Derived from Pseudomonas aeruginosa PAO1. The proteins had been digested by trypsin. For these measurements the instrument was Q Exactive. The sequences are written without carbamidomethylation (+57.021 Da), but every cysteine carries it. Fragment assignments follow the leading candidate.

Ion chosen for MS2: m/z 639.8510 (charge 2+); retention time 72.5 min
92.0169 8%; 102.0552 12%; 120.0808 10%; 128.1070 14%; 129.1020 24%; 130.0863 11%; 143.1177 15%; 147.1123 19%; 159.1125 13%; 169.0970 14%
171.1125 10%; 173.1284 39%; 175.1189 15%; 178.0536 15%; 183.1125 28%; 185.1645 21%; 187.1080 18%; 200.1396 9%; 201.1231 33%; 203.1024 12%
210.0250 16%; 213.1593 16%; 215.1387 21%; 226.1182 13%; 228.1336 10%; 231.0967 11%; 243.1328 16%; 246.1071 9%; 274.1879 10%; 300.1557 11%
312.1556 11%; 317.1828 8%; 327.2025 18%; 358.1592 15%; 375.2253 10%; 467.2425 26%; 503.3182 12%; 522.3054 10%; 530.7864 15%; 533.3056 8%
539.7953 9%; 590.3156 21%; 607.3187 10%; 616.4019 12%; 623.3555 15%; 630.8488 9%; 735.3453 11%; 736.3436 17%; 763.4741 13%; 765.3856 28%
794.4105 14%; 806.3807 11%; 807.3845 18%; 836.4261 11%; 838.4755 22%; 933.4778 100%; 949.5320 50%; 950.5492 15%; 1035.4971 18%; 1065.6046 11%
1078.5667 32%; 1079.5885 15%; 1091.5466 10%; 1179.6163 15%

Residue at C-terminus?
K, that is, lysine.

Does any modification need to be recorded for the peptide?
No, nothing to report.

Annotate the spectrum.
y1 +K 147.1123
y3 +VE 375.2253
y4 +K 503.3182
y5 +L 616.4019
y6 +F 763.4741
y8 +GE 949.5320
y9 +E 1078.5667
y9++ 539.7953
y10 +T 1179.6163
y10++ 590.3156
b2 +VT 201.1231
y1-H2O 129.1020
y1-NH3 130.0863
y9-H2O++ 530.7864
b2-H2O 183.1125
b3-H2O 312.1556
a2 173.1284
prec-H2O++ 630.8488
immonium E 102.0552
immonium F 120.0808

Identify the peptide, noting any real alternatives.
VTEGEFLKVEK
Match confidence: confident

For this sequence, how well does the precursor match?
The m/z should be 639.8506 in theory, so the error is +0.6 ppm.

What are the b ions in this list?
b2.